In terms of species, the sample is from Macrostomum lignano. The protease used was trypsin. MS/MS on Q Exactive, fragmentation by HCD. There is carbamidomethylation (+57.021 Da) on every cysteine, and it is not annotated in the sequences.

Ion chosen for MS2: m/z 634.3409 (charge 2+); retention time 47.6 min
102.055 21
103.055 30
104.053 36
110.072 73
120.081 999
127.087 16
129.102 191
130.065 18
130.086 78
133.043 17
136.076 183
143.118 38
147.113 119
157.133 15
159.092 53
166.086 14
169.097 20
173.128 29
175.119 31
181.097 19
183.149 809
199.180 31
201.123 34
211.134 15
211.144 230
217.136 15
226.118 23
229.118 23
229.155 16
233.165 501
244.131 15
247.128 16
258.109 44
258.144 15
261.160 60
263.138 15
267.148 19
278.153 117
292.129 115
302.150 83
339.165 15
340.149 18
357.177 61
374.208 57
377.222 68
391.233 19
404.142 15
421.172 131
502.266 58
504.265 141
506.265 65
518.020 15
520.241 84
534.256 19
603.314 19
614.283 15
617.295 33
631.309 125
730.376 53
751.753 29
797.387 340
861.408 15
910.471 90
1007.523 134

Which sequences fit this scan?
{"FLPIYQEVMK": 0.99}

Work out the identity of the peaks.
immonium E at 102.06; immonium M at 104.05; immonium F at 120.08; y1-H2O at 129.10; y1-NH3 at 130.09; immonium Y at 136.08; y1 at 147.11; int LP-CO at 183.15; int EV-CO at 201.12; int LP at 211.14; int EV at 229.12; a2 at 233.17; int QE at 258.11; b2 at 261.16; y2 at 278.15; int YQ at 292.13; int QEV-H2O at 339.17; int QEV at 357.18; int PIY at 374.21; y3 at 377.22; int YQE at 421.17; int PIYQ at 502.27; y8²⁺ at 504.27; y4 at 506.27; int YQEV at 520.24; int IYQE at 534.26; y5-NH3 at 617.30; int PIYQE at 631.31; int PIYQEV at 730.38; y6 at 797.39; y7 at 910.47; y8 at 1007.52

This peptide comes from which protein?
EF-hand domain-containing protein (BOX15_Mlig029894g3, A0A267GMP6), residues 117 to 126; the same sequence is also encoded elsewhere (other genes: 5).

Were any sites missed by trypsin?
None present.